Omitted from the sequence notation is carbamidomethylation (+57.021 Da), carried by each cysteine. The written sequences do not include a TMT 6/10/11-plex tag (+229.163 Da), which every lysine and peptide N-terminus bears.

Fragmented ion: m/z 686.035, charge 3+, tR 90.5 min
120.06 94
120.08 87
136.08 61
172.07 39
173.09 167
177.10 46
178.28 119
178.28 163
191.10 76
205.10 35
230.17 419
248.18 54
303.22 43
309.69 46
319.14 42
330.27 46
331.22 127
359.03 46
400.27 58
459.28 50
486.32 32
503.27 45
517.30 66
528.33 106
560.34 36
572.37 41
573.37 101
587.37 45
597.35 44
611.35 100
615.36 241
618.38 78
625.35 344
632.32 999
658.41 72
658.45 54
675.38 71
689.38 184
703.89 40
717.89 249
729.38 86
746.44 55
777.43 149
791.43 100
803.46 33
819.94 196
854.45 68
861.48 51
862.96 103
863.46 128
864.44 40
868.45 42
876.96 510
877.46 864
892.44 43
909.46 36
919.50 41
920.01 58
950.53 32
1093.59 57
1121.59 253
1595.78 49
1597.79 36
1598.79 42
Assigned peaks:
* 120.06 = y1
* 191.10 = y2
* 331.22 = b1
* 517.30 = b2
* 632.32 = b3
* 729.38 = b4
* 892.44 = b5
* 625.35 = b6++
* 689.38 = b7++
* 717.89 = b8++
* 791.43 = b9++
* 819.94 = b10++
* 876.96 = b11++
* 173.09 = y2-H2O
* 868.45 = b11-NH3++
* 303.22 = a1
* 864.44 = a5
* 172.07 = int(GN)
* 177.10 = int(GF-CO)
* 205.10 = int(GF)
* 319.14 = int(FGN)
* 486.32 = int(KQ)
* 618.38 = int(PYK)
* 746.44 = int(PYKQ)
* 803.46 = int(PYKQG)
* 950.53 = int(PYKQGF)
* 120.08 = Imm-F
* 136.08 = Imm-Y
* 230.17 = whole tag
* 877.46 = b11++ isotope
Sequence: TWDPYKQGFGNIAT (0.99)
Modified residues: only the fixed ones
Molecular formula: C90[13C]8H144N20[15N]2O26
Theoretical neutral mass: 2055.0831 Da
Backbone bonds with an ion: 13 of 13
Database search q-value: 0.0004
Precursor neutral mass: 2055.083 Da
Order taken from the database: none

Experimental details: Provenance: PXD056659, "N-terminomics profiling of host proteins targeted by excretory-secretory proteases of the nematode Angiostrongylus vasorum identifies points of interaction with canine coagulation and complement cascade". Organisms in this study: Canis lupus familiaris and Angiostrongylus vasorum. The sample: material: plasma (citrate); health: healthy; tmt channels: Angiostrongylus vasorum ESP-treated and PBS control, 5 dogs each; extract: post-polymer N-terminal peptides (TAILS). Protein digestion was performed with trypsin. Acquisition details: instrument Orbitrap Fusion Lumos, fragmentation HCD.